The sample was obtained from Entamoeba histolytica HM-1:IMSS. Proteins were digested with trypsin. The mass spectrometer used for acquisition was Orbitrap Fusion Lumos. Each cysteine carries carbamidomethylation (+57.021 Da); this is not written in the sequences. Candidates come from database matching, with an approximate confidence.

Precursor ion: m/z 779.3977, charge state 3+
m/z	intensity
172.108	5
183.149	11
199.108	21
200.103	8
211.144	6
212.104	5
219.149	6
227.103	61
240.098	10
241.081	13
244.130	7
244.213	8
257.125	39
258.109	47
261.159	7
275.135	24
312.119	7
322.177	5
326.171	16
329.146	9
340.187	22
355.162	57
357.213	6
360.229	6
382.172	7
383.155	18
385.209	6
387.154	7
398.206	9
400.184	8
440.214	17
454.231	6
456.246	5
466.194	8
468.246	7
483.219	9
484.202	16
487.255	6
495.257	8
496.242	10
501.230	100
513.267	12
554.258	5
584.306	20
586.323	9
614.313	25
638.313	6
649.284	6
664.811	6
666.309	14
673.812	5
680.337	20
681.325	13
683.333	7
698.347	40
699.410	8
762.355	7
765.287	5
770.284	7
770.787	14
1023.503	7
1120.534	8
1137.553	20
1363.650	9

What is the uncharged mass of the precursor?
Using (m/z − 1.00728) × 3, the mass is 2335.171 Da.

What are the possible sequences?
QAEALANPLDNPELFVLPEQQ
Chance of being right: 99%

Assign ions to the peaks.
172.11: a2 | 183.15: int(PL-CO) | 199.11: int(PE-CO) | 200.10: b2 | 211.14: int(PL) | 212.10: int(NP) | 227.10: int(PE) | 257.13: y2-H2O | 258.11: y2-NH3 | 261.16: int(LF) | 275.14: y2 | 312.12: b3-NH3 | 322.18: int(PEL-H2O) | 326.17: int(PLD) | 329.15: b3 | 340.19: int(PEL) | 355.16: int(PEQ) | 360.23: int(LFV) | 382.17: b4-H2O | 383.16: b4-NH3 | 385.21: int(AEAL) | 387.15: y3-NH3 | 400.18: b4 | 440.21: int(NPLD) | 454.23: int(NPEL) | 468.25: int(LPEQ) | 483.22: y4-H2O | 484.20: y4-NH3 | 487.26: int(PELF) | 495.26: b5-H2O | 496.24: b5-NH3 | 501.23: y4 | 513.27: b5 | 584.31: b6 | 586.32: int(PELFV) | 614.31: y5 | 666.31: int(PLDNPE) | 680.34: b7-H2O | 681.33: b7-NH3 | 698.35: b7 | 699.41: int(PELFVL) | 1023.50: b10 | 1120.53: b11-NH3 | 1137.55: b11 | 1363.65: b13

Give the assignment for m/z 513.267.
m/z 513.267 represents b5, namely the first 5 residues (QAEAL), charge 1+.

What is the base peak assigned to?
The signal at m/z 501.230 is annotated y4: the last 4 residues (PEQQ), charge 1+.